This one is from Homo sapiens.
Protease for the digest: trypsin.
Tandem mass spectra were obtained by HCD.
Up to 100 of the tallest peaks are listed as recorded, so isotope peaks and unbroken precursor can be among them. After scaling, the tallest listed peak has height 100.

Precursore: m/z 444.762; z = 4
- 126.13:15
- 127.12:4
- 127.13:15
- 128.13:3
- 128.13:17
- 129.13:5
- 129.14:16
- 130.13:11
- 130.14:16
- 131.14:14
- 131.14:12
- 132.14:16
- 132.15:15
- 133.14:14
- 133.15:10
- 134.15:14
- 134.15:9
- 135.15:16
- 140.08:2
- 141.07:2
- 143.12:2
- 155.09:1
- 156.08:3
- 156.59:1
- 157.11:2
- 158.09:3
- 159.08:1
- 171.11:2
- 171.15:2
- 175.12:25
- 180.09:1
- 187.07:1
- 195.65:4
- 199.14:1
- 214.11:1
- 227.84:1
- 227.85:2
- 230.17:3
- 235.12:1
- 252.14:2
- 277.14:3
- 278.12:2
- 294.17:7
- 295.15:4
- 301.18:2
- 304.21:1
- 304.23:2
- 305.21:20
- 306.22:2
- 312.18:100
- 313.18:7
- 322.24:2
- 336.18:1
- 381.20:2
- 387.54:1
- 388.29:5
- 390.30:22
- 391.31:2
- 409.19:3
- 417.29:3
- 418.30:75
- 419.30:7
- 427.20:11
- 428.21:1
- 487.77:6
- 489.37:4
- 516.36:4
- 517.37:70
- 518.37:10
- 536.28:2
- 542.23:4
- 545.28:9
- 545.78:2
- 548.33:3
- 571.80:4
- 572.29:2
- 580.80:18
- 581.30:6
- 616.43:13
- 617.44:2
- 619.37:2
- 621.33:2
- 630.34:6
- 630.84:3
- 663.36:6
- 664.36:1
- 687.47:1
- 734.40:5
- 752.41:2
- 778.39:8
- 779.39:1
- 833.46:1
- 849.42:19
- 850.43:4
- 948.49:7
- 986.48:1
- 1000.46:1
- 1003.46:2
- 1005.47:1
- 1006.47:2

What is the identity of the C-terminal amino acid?
R, that is, arginine.

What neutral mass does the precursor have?
The calculation (m/z − 1.00728) × 4 returns 1775.019 Da.

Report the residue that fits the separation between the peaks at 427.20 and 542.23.
The gap is 115.03, which matches aspartate (D), residue mass 115.03.

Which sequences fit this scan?
[TMTpro]-IVVADK[TMTpro]DN[Deamidated]HR
Certainty: 99%

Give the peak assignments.
175.12 y1; 312.18 y2; 156.59 y2^2+; 427.20 y3; 214.11 y3^2+; 542.23 y4; 487.77 y5^2+; 545.28 y6^2+; 580.80 y7^2+; 387.54 y7^3+; 630.34 y8^2+; 418.30 b1; 517.37 b2; 616.43 b3; 687.47 b4; 157.11 y1-H2O; 158.09 y1-NH3; 294.17 y2-H2O; 295.15 y2-NH3; 409.19 y3-H2O; 536.28 y6-H2O^2+; 571.80 y7-H2O^2+; 621.33 y8-H2O^2+; 390.30 a1; 489.37 a2; 143.12 VA-CO internal; 159.08 AD-CO internal; 171.11 VA internal; 171.15 VV-CO internal; 187.07 AD internal; 199.14 VV internal; 548.33 DK[TMTpro] internal; 619.37 ADK[TMTpro] internal; 663.36 DK[TMTpro]D internal; 734.40 ADK[TMTpro]D internal; 778.39 DK[TMTpro]DN[Deamidated] internal; 305.21 tag ion; 126.13 reporter; 127.12 reporter; 127.13 reporter; 128.13 reporter; 128.13 reporter; 129.13 reporter; 129.14 reporter; 130.13 reporter; 130.14 reporter; 131.14 reporter; 131.14 reporter; 132.14 reporter; 132.15 reporter; 133.14 reporter; 133.15 reporter; 134.15 reporter; 134.15 reporter; 135.15 reporter; 306.22 tag ion iso1; 313.18 y2 iso1; 391.31 a1 iso1; 419.30 b1 iso1; 428.21 y3 iso1; 518.37 b2 iso1; 545.78 y6^2+ iso1; 572.29 y7-H2O^2+ iso1; 581.30 y7^2+ iso1; 617.44 b3 iso1; 630.84 y8^2+ iso1; 664.36 DK[TMTpro]D internal iso1; 779.39 DK[TMTpro]DN[Deamidated] internal iso1

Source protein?
E3 ubiquitin-protein ligase TRIM71 (TRIM71, Q2Q1W2), residues 667 to 676.

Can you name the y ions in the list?
y1, y2, y3, y4, y5, y6, y7 and y8.

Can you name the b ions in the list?
b1, b2, b3 and b4.